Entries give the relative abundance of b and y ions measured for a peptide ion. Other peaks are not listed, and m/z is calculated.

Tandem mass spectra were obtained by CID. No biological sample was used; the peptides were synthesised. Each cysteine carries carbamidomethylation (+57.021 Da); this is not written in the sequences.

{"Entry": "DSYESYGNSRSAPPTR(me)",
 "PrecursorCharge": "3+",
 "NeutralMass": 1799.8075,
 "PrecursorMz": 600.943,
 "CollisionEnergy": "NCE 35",
 "mz": [189.135, 203.066, 242.648, 366.130, 387.235, 399.733, 443.249, 484.288, 495.172, 500.270, 528.781, 555.325, 580.236, 582.204, 610.313, 623.752, 642.357, 653.829, 659.271, 707.797, 718.350, 745.268, 799.882, 802.289, 916.332, 1317.534],
 "intensity": [2, 2, 9, 5, 3, 3, 7, 55, 15, 6, 35, 5, 18, 16, 33, 2, 14, 100, 37, 2, 92, 5, 44, 2, 1, 2],
 "annotation": ["y1", "b2", "y4++", "b3", "y3", "y7++", "y8++", "y4", "b4", "y9++", "y10++", "y5", "b10++", "b5", "y11++", "b11++", "y6", "y12++", "b12++", "b13++", "y13++", "b6", "y14++", "b7", "b8", "b12"]}

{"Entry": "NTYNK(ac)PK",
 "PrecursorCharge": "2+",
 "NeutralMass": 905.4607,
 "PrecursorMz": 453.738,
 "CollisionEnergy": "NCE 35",
 "mz": [216.098, 244.166, 346.192, 379.161, 396.716, 414.271, 493.204, 528.314, 663.310, 691.377, 792.425],
 "intensity": [31, 10, 3, 9, 17, 11, 3, 39, 6, 100, 2],
 "annotation": ["b2", "y2", "y5++", "b3", "y6++", "y3", "b4", "y4", "b5", "y5", "y6"]}

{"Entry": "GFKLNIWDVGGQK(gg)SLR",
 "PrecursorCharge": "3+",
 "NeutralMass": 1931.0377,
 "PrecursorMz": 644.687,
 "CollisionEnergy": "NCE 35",
 "mz": [205.097, 223.642, 288.203, 309.190, 333.192, 373.219, 375.235, 401.730, 430.245, 446.276, 479.775, 487.758, 537.289, 560.319, 565.803, 617.373, 630.328, 658.343, 673.403, 686.870, 743.892, 745.432, 779.412, 800.434, 802.453, 822.928, 859.482, 864.481, 879.470, 958.543, 974.509, 1073.578, 1130.599, 1187.621, 1259.649],
 "intensity": [1, 1, 10, 2, 3, 12, 33, 24, 48, 16, 86, 17, 42, 15, 8, 38, 41, 3, 34, 13, 23, 21, 11, 49, 33, 3, 100, 18, 16, 20, 51, 31, 4, 2, 2],
 "annotation": ["b2", "b4++", "y2", "y4++", "b3", "y5++", "y3", "y6++", "b7++", "b4", "y8++", "b8++", "y9++", "b5", "b10++", "y4", "y10++", "b12++", "b6", "y11++", "y12++", "y5", "b13++", "y13++", "y6", "b14++", "b7", "y14++", "b15++", "y8", "b8", "b9", "b10", "b11", "y10"]}

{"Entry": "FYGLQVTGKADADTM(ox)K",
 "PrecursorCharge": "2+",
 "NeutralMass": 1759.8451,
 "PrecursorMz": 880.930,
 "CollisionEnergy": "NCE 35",
 "mz": [294.148, 311.139, 368.160, 395.196, 476.724, 481.245, 497.771, 510.223, 527.248, 576.782, 581.260, 590.803, 609.303, 626.322, 640.811, 683.836, 696.287, 697.353, 708.372, 725.864, 734.359, 767.324, 807.396, 807.877, 809.419, 866.441, 895.419, 952.440, 994.536, 1053.488, 1065.573, 1152.557, 1180.600, 1251.637, 1280.615, 1366.664, 1393.699, 1450.721, 1467.711, 1614.747],
 "intensity": [5, 8, 23, 33, 2, 11, 1, 7, 3, 2, 58, 3, 24, 1, 11, 2, 19, 13, 30, 46, 4, 41, 18, 6, 13, 4, 11, 54, 13, 100, 17, 61, 90, 12, 26, 91, 1, 10, 14, 6],
 "annotation": ["y2", "b2", "b3", "y3", "y9++", "b4", "b9++", "y4", "y10++", "y11++", "y5", "b11++", "b5", "b12++", "y12++", "b13++", "y6", "y13++", "b6", "y14++", "b14++", "y7", "y15++", "b15++", "b7", "b8", "y8", "y9", "b9", "y10", "b10", "y11", "b11", "b12", "y12", "b13", "y13", "y14", "b14", "b15"]}